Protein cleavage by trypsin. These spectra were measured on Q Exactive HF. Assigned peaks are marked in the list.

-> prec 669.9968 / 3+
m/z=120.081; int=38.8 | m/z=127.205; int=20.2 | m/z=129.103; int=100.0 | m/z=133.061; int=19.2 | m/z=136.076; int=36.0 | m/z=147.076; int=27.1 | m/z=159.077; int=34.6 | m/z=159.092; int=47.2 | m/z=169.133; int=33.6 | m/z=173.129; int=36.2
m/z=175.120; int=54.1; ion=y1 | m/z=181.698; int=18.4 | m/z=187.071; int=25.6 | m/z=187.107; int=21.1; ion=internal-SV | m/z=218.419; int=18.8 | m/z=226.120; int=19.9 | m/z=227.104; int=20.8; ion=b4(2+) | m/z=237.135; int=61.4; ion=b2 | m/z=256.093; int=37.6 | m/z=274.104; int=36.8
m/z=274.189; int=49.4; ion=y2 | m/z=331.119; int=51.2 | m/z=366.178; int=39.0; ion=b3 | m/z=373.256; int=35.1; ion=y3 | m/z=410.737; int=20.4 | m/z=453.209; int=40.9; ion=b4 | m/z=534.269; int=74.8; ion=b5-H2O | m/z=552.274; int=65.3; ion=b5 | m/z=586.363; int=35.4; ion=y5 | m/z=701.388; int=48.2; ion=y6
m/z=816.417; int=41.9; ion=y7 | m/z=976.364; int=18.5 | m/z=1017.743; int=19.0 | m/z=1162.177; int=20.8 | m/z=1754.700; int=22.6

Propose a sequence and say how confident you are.
VHESVPVSNNEDDNVVVR
Confidence: very high, 99%

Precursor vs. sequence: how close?
The mass error is +1.4 ppm, as the calculated m/z is 669.9959.